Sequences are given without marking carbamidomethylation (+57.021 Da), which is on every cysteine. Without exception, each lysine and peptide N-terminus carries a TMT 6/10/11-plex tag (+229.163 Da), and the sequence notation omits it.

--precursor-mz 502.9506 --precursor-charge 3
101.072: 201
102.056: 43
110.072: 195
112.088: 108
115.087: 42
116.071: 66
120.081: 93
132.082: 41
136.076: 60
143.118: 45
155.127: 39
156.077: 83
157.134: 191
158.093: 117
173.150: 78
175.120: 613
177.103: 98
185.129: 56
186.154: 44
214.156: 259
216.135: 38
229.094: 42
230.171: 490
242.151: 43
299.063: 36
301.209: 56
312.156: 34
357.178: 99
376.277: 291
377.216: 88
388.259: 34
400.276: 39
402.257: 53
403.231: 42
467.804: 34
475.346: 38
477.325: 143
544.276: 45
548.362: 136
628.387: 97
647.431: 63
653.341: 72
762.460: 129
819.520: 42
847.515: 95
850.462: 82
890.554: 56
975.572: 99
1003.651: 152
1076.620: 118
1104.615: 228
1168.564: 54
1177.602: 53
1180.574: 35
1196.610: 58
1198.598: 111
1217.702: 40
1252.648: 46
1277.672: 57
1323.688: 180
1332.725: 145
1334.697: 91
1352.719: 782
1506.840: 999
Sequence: MKEQEIDR (confident, 98%)
Modifications: only the fixed ones
Calculated monoisotopic mass: 1505.8278 Da
Matched intensity: 42%
Source protein: Cyclic nucleotide-binding domain-containing protein (hoxI, Q79IN9)
Organism: Cupriavidus necator
Observed mass: 1505.830 Da
Peak identities: precursor (1506.840) | y1 (175.120) | intact tag (230.171) | b5 (1104.615) | Imm-Q (101.072) | b7 (1332.725) | a5 (1076.620) | y1-NH3 (158.093) | Imm-R-NH3 (112.088) | b4 (975.572) | b3 (847.515) | Imm-E (102.056) | y3 (403.231) | a3 (819.520) | b6 (1217.702)

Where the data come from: The biological material was derived from Cupriavidus necator H16. The sample: strain: H16; material: cells. The peptides result from digestion with trypsin. The peptides were measured on Q Exactive. Peaks come from MaxQuant's processed lists, in which most multiply charged fragments are given as 1+.